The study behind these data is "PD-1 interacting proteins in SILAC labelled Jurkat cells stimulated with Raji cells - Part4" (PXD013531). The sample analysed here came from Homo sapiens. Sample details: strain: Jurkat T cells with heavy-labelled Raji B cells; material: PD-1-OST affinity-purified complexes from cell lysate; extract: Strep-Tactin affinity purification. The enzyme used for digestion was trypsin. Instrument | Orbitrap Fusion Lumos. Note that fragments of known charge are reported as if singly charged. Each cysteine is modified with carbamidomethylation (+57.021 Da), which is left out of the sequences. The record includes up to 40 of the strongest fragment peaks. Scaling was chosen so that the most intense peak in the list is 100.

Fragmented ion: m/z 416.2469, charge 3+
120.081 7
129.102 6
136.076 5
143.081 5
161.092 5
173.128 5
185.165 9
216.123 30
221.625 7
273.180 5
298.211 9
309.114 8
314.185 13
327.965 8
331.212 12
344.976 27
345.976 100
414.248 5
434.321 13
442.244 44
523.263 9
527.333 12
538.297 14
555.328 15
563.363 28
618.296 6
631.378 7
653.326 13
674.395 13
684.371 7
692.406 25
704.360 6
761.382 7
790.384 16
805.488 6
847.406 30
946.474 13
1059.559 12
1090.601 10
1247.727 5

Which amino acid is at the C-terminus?
Lysine (K).

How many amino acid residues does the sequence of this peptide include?
9 amino acid residues.

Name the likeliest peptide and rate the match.
R[Label:13C(6)15N(4)]FQLEELR[Label:13C(6)15N(4)]K[Label:13C(6)15N(2)] 99%

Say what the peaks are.
434.321: y3, 563.363: y4, 692.406: y5, 805.488: y6, 314.185: b2, 442.244: b3, 221.625: b3++, 555.328: b4, 684.371: b5, 273.180: y4-H2O++, 674.395: y5-H2O, 538.297: b4-NH3, 414.248: a3, 527.333: a4, 120.081: immonium F

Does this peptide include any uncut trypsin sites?
None were missed.

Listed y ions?
y3, y4, y5 and y6.

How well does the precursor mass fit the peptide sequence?
The calculated value is m/z 416.2469, and the resulting error is +0.1 ppm.